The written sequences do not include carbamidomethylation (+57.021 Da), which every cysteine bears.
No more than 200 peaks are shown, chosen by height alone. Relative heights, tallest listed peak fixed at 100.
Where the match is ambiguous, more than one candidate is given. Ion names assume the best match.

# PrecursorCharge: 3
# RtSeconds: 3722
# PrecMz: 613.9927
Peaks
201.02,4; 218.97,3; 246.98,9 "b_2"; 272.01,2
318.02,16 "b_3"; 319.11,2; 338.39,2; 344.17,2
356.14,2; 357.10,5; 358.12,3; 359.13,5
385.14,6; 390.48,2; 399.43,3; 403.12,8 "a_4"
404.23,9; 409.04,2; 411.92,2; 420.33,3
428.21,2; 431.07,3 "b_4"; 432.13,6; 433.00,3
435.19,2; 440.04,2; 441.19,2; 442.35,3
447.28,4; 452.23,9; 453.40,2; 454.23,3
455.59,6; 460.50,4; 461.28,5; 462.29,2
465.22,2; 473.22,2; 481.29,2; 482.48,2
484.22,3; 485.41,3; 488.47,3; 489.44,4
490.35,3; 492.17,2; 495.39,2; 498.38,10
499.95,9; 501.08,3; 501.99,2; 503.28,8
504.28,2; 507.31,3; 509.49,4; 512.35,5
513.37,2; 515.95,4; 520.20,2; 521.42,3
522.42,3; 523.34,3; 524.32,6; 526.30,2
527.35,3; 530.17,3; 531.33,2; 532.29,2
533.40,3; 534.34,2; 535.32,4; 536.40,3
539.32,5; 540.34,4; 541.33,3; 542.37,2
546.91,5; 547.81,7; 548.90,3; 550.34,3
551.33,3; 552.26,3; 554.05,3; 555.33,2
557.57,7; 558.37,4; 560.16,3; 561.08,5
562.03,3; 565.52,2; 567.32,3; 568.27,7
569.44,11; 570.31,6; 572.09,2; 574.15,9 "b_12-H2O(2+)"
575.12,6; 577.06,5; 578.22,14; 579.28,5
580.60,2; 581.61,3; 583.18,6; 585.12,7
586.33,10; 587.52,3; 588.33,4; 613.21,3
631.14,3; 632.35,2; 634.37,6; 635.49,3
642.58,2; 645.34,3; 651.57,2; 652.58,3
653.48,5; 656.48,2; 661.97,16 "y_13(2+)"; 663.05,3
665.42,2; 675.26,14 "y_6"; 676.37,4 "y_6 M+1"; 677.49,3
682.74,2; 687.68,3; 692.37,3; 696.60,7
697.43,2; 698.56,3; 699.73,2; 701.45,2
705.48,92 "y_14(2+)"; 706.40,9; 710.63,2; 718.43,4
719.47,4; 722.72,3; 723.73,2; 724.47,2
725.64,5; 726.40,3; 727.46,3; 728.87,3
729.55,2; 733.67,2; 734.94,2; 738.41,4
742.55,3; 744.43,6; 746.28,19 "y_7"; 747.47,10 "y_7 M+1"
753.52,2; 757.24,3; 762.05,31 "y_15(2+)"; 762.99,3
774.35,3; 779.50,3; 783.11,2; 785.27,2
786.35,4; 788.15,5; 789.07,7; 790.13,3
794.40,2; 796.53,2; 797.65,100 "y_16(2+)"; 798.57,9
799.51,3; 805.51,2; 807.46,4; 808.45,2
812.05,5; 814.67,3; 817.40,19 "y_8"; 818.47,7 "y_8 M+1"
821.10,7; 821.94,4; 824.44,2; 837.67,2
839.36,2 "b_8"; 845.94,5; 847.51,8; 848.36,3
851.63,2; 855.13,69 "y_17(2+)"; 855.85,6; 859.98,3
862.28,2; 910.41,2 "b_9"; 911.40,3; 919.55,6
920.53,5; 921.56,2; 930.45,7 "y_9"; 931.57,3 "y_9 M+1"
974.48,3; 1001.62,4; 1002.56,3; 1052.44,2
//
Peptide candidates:
1) MDALSLAHALAANETLAK | very high, 99%
Theoretical neutral mass: 1838.9560 Da; Precursor error: +0.1 ppm; Cleavages seen: 10 of 17; Source protein: SCD domain-containing protein (TCDM_03197, V5DKY5); Position in protein: 952-969; Protein's organism: Trypanosoma cruzi; Precursor neutral mass: 1838.956 Da; Order not fixed by the main ion series: L6-H8, N13-K18

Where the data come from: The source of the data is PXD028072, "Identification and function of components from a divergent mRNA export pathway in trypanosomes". Source organism: Trypanosoma cruzi Dm28c. The sample: strain: Dm28c; genotype: wild type. Digestion was done with trypsin. Mass spectrometer: LTQ Orbitrap XL ETD. Fragment masses are of low resolution, good to about 0.5 m/z.